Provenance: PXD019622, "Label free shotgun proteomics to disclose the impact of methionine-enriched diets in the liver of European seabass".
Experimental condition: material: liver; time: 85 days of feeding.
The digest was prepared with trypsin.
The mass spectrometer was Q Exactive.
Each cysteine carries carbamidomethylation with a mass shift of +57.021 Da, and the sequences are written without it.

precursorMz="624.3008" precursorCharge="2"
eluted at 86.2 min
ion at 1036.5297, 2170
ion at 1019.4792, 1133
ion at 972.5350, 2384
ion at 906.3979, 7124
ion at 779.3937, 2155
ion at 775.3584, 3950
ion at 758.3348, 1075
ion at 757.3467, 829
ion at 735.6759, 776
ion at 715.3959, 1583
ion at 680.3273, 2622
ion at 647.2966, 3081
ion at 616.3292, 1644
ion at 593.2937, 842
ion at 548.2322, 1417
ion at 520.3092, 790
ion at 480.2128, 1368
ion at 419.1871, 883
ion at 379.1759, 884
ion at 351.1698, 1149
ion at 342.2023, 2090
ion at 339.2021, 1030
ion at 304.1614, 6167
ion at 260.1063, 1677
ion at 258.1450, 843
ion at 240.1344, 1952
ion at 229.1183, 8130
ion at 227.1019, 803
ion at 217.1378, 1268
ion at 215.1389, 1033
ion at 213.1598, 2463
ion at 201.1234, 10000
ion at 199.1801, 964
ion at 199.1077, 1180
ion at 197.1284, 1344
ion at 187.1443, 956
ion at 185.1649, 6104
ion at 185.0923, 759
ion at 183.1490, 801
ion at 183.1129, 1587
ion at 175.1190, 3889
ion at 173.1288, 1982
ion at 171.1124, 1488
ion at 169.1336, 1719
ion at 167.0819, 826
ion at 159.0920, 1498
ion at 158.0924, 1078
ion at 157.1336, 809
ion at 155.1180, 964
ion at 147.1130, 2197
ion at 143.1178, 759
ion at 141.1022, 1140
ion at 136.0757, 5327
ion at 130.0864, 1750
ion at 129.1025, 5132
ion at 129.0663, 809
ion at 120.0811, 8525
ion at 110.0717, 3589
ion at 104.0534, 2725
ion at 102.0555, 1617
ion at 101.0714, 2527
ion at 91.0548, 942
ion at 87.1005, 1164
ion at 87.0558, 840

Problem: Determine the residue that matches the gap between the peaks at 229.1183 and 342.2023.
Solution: Delta = 113.0840; match: leucine or isoleucine (L/I) (residue mass 113.0841).

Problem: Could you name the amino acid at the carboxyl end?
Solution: R (arginine).

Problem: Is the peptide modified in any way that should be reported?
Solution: No, none.

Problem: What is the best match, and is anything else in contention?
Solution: {"DLIMQVEDER": 0.99}

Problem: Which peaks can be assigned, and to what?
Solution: 175.1190: y1, 304.1614: y2, 419.1871: y3, 548.2322: y4, 647.2966: y5, 775.3584: y6, 906.3979: y7, 1019.4792: y8, 229.1183: b2, 342.2023: b3, 158.0924: y1-NH3, 757.3467: y6-H2O, 758.3348: y6-NH3, 379.1759: y6-H2O 2+, 201.1234: a2, 101.0714: Imm-Q, 102.0555: Imm-E, 104.0534: Imm-M

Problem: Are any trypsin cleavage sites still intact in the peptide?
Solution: The peptide contains none.